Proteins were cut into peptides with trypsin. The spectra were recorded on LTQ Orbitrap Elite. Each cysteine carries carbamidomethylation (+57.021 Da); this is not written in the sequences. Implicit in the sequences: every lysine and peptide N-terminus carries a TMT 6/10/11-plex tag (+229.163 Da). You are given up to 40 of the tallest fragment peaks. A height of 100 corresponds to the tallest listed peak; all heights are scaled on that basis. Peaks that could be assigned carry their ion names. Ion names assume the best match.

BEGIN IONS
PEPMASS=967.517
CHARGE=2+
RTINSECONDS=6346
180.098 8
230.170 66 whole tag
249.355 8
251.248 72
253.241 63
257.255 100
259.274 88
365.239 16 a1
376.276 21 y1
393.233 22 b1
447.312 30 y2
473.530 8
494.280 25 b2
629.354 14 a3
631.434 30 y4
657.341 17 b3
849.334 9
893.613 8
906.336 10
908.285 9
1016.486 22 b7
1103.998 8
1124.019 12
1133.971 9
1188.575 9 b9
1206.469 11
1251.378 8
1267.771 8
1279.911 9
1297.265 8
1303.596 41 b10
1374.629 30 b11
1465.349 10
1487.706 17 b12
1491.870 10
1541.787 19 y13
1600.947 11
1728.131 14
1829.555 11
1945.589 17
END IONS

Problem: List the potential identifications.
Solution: YTYGSTNTADAIAK (prob. 0.99)

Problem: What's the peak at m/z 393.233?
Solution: mz=393.233; ion=b1; description=the first residue (Y), charge 1+

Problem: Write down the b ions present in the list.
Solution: b1, b2, b3, b7, b9, b10, b11 and b12.